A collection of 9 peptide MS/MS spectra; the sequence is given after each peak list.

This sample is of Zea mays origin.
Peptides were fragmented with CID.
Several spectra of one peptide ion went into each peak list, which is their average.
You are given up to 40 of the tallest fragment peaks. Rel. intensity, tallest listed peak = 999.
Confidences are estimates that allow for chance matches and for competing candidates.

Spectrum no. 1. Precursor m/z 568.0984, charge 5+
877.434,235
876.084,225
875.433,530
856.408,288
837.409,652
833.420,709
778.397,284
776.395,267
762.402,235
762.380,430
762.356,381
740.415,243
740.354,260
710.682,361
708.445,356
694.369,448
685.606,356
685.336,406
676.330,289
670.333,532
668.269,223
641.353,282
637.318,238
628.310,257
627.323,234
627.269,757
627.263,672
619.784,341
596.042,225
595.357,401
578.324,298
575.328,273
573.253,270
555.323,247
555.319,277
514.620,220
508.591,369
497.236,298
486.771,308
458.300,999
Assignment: VLKDDHLLSEYHLEDGYTLHLVAR (prob. 90%)
Molecular formula: C128H198N34O39
Monoisotopic mass: 2835.4555 Da
Matched intensity: 30%
Residues whose order the peaks leave open: V1-L2, K3-Y11, H12-L13, E14-G16, Y17-T18, L21-R24
Peak assignments:
877.434,235 ?
876.084,225 ?
875.433,530 y22+++
856.408,288 ?
837.409,652 ?
833.420,709 ?
778.397,284 ?
776.395,267 ?
762.402,235 y13++
762.380,430 ?
762.356,381 ?
740.415,243 ?
740.354,260 ?
710.682,361 ?
708.445,356 y6
694.369,448 ?
685.606,356 ?
685.336,406 y12-NH3++
676.330,289 ?
670.333,532 ?
668.269,223 ?
641.353,282 ?
637.318,238 y11++
628.310,257 y11-H2O++
627.323,234 ?
627.269,757 ?
627.263,672 ?
619.784,341 ?
596.042,225 ?
595.357,401 y5
578.324,298 y5-NH3
575.328,273 ?
573.253,270 ?
555.323,247 ?
555.319,277 ?
514.620,220 ?
508.591,369 y13+++
497.236,298 ?
486.771,308 y8++
458.300,999 y4

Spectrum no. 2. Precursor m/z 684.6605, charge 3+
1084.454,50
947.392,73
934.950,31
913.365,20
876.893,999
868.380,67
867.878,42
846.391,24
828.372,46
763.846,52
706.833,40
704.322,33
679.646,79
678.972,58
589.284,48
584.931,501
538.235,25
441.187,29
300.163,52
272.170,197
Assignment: WLPEDITIHNEDLEGDR (prob. 90%)
Molecular formula: C89H134N24O32
Monoisotopic mass: 2050.9596 Da
Matched intensity: 90%
Residues whose order the peaks leave open: W1-L2, D5-I8, N10-E11, L13-R17
Peak assignments:
1084.454,50 y9
947.392,73 y8
934.950,31 ?
913.365,20 ?
876.893,999 y15++
868.380,67 y15-NH3++
867.878,42 y15-H2O++
846.391,24 ?
828.372,46 y14++
763.846,52 y13++
706.833,40 ?
704.322,33 y6
679.646,79 ?
678.972,58 p-NH3+++
589.284,48 y5
584.931,501 y15+++
538.235,25 ?
441.187,29 ?
300.163,52 b2
272.170,197 a2

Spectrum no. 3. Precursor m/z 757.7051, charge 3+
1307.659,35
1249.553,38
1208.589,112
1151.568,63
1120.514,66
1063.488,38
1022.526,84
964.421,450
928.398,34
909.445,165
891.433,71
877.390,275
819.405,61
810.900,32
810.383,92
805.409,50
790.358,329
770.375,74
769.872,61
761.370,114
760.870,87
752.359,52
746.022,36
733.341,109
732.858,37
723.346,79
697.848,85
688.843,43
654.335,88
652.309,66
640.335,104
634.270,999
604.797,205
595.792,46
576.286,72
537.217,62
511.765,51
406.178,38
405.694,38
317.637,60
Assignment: VTHAGWASVLEGVSSGVPMAC(cam)R (prob. 99%)
Molecular formula: C97H155N29O30S2
Monoisotopic mass: 2270.0936 Da
Matched intensity: 92%
Protein's organism: Zea mays
Residues whose order the peaks leave open: V1-W6, A20-R22
Peak assignments:
1307.659,35 b13
1249.553,38 y12
1208.589,112 b12
1151.568,63 b11
1120.514,66 y11
1063.488,38 y10
1022.526,84 b10
964.421,450 y9
928.398,34 ?
909.445,165 b9
891.433,71 b9-H2O
877.390,275 y8
819.405,61 b17++
810.900,32 ?
810.383,92 b8
805.409,50 ?
790.358,329 y7
770.375,74 b16++ isotope
769.872,61 b16++
761.370,114 b16-H2O++ isotope
760.870,87 b16-H2O++
752.359,52 ?
746.022,36 ?
733.341,109 y6
732.858,37 ?
723.346,79 b7
697.848,85 b14++
688.843,43 b14-H2O++
654.335,88 b13++
652.309,66 b6
640.335,104 ?
634.270,999 y5
604.797,205 b12++
595.792,46 b12-H2O++
576.286,72 b11++
537.217,62 y4
511.765,51 b10++
406.178,38 y3
405.694,38 b8++
317.637,60 y5++

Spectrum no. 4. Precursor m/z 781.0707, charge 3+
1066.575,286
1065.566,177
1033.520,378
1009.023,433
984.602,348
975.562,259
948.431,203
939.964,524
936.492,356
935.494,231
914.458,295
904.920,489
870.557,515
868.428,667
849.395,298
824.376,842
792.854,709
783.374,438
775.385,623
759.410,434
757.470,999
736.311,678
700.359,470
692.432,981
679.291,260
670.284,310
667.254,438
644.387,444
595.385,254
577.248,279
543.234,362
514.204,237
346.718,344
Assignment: YLGHEHSPYSWNLLVDILGK (prob. 90%)
Molecular formula: C110H161N27O30
Monoisotopic mass: 2340.1903 Da
Matched intensity: 41%
Residues whose order the peaks leave open: Y1-S7, P8-W11, V15-K20
Peak assignments:
1066.575,286 ?
1065.566,177 ?
1033.520,378 ?
1009.023,433 ?
984.602,348 y9
975.562,259 ?
948.431,203 ?
939.964,524 ?
936.492,356 ?
935.494,231 ?
914.458,295 ?
904.920,489 ?
870.557,515 y8
868.428,667 ?
849.395,298 b14++
824.376,842 ?
792.854,709 b13++
783.374,438 ?
775.385,623 p-NH3+++
759.410,434 y13++
757.470,999 y7
736.311,678 b12++
700.359,470 ?
692.432,981 ?
679.291,260 b11++
670.284,310 b11-H2O++
667.254,438 ?
644.387,444 y6
595.385,254 ?
577.248,279 b10-H2O++
543.234,362 ?
514.204,237 ?
346.718,344 ?

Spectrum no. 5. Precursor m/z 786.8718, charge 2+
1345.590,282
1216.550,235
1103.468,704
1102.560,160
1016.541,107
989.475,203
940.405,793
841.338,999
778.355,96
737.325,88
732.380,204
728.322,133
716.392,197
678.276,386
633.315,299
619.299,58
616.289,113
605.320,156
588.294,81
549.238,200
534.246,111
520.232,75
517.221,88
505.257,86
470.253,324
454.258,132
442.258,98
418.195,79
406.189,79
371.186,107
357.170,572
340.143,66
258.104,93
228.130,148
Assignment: VQELYVYEMNER (prob. 99%)
Molecular formula: C69H105N17O23S
Monoisotopic mass: 1571.7290 Da
Matched intensity: 85%
Residues whose order the peaks leave open: N10-R12
Peak assignments:
1345.590,282 y10
1216.550,235 y9
1103.468,704 y8
1102.560,160 ?
1016.541,107 ?
989.475,203 ?
940.405,793 y7
841.338,999 y6
778.355,96 p-NH3++
737.325,88 y11++
732.380,204 b6
728.322,133 y11-H2O++
716.392,197 ?
678.276,386 y5
633.315,299 b5
619.299,58 ?
616.289,113 b5-NH3
605.320,156 a5
588.294,81 ?
549.238,200 y4
534.246,111 internal QELY
520.232,75 ?
517.221,88 ?
505.257,86 internal ELYV
470.253,324 b4
454.258,132 ?
442.258,98 a4
418.195,79 y3
406.189,79 internal ELY
371.186,107 internal QEL
357.170,572 b3
340.143,66 b3-NH3
258.104,93 internal QE
228.130,148 b2

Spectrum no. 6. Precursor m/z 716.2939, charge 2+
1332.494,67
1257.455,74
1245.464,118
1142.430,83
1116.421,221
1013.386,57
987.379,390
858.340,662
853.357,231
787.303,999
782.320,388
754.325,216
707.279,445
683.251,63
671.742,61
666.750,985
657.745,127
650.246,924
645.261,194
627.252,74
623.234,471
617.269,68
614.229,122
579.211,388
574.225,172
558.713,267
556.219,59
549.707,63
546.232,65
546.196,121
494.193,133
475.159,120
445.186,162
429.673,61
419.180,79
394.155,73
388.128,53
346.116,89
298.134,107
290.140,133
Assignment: VSEEEAHAC(cam)EDR (prob. 99%)
Molecular formula: C55H86N18O25S
Monoisotopic mass: 1430.5732 Da
Matched intensity: 97%
Residues whose order the peaks leave open: none
Peak assignments:
1332.494,67 y11
1257.455,74 b11
1245.464,118 y10
1142.430,83 b10
1116.421,221 y9
1013.386,57 b9
987.379,390 y8
858.340,662 y7
853.357,231 b8
787.303,999 y6
782.320,388 b7
754.325,216 a7
707.279,445 p-H2O++
683.251,63 ?
671.742,61 ?
666.750,985 y11++
657.745,127 y11-H2O++
650.246,924 y5
645.261,194 b6
627.252,74 b6-H2O
623.234,471 y10++
617.269,68 a6
614.229,122 y10-H2O++
579.211,388 y4
574.225,172 b5
558.713,267 y9++
556.219,59 b5-H2O
549.707,63 y9-H2O++
546.232,65 a5
546.196,121 ?
494.193,133 y8++
475.159,120 internal SEEE
445.186,162 b4
429.673,61 y7++
419.180,79 y3
394.155,73 y6++
388.128,53 internal EEE
346.116,89 internal SEE
298.134,107 b3-H2O
290.140,133 y2

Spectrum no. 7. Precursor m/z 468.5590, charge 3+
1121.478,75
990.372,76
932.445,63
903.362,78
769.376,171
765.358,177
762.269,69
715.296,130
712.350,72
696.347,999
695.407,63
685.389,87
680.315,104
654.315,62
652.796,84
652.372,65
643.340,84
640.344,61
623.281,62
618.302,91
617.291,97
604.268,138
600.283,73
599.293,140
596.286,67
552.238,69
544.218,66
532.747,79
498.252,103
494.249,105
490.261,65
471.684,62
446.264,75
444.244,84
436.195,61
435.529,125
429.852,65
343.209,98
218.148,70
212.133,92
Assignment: VPSGMYGHELDAK (prob. 99%)
Molecular formula: C61H94N16O20S
Monoisotopic mass: 1402.6551 Da
Matched intensity: 20%
Residues whose order the peaks leave open: S3-M5, H8-E9, L10-D11, A12-K13
Peak assignments:
1121.478,75 ?
990.372,76 ?
932.445,63 y8
903.362,78 ?
769.376,171 y7
765.358,177 ?
762.269,69 ?
715.296,130 ?
712.350,72 y6
696.347,999 ?
695.407,63 ?
685.389,87 ?
680.315,104 ?
654.315,62 ?
652.796,84 y12++
652.372,65 ?
643.340,84 ?
640.344,61 ?
623.281,62 ?
618.302,91 ?
617.291,97 ?
604.268,138 y11++
600.283,73 ?
599.293,140 ?
596.286,67 ?
552.238,69 y10-NH3++
544.218,66 ?
532.747,79 ?
498.252,103 ?
494.249,105 ?
490.261,65 ?
471.684,62 ?
446.264,75 y4
444.244,84 ?
436.195,61 ?
435.529,125 y12+++
429.852,65 ?
343.209,98 ?
218.148,70 y2
212.133,92 ?

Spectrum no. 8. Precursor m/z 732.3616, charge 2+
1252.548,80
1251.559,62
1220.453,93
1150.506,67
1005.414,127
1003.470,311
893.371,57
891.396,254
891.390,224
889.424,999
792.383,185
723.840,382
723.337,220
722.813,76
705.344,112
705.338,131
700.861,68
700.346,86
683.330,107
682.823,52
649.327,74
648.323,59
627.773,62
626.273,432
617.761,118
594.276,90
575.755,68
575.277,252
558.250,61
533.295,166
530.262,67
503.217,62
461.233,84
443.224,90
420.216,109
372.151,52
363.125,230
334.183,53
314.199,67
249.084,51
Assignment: VLTM(ox)NPSGDLSSAR (prob. 99%)
Molecular formula: C59H102N18O23S
Monoisotopic mass: 1462.7086 Da
Matched intensity: 75%
Residues whose order the peaks leave open: S11-R14
Peak assignments:
1252.548,80 y12 isotope
1251.559,62 y12
1220.453,93 ?
1150.506,67 y11
1005.414,127 ?
1003.470,311 y10
893.371,57 ?
891.396,254 ?
891.390,224 ?
889.424,999 y9
792.383,185 y8
723.840,382 p-NH3++
723.337,220 p-H2O++
722.813,76 ?
705.344,112 y7
705.338,131 ?
700.861,68 ?
700.346,86 p-CH4SO++
683.330,107 ?
682.823,52 y13++
649.327,74 ?
648.323,59 y6
627.773,62 ?
626.273,432 y12++
617.761,118 y12-NH3++
594.276,90 y12-CH4SO++
575.755,68 y11++
575.277,252 b5
558.250,61 b5-NH3
533.295,166 y5
530.262,67 ?
503.217,62 ?
461.233,84 b4
443.224,90 b4-H2O
420.216,109 y4
372.151,52 ?
363.125,230 internal TM(ox)N
334.183,53 ?
314.199,67 b3
249.084,51 internal TM(ox)

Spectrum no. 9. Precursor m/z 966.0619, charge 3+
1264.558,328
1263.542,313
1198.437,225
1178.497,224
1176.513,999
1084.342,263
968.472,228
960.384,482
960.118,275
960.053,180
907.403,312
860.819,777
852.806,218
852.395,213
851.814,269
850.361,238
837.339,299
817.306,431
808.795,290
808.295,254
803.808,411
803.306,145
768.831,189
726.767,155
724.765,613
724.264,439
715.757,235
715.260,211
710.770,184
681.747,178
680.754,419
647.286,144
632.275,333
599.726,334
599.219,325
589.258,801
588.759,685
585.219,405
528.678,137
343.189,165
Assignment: YGGHC(cam)C(cam)SDFIYSWSPLEEEEDTSK (prob. 90%)
Molecular formula: C125H174N30O46S2
Monoisotopic mass: 2895.1640 Da
Matched intensity: 73%
Residues whose order the peaks leave open: Y1-F9, P15-E17, E18-K24
Peak assignments:
1264.558,328 y11 isotope
1263.542,313 y11
1198.437,225 ?
1178.497,224 ?
1176.513,999 y10
1084.342,263 b9
968.472,228 ?
960.384,482 p-H2O+++ isotope
960.118,275 ?
960.053,180 p-H2O+++
907.403,312 ?
860.819,777 b14++
852.806,218 ?
852.395,213 ?
851.814,269 b14-H2O++
850.361,238 y14++
837.339,299 y7
817.306,431 b13++
808.795,290 b13-H2O++ isotope
808.295,254 b13-H2O++
803.808,411 ?
803.306,145 ?
768.831,189 y13++
726.767,155 ?
724.765,613 b12++ isotope
724.264,439 b12++
715.757,235 b12-H2O++ isotope
715.260,211 b12-H2O++
710.770,184 ?
681.747,178 ?
680.754,419 b11++
647.286,144 ?
632.275,333 y11++
599.726,334 b10++ isotope
599.219,325 b10++
589.258,801 y10++ isotope
588.759,685 y10++
585.219,405 ?
528.678,137 ?
343.189,165 ?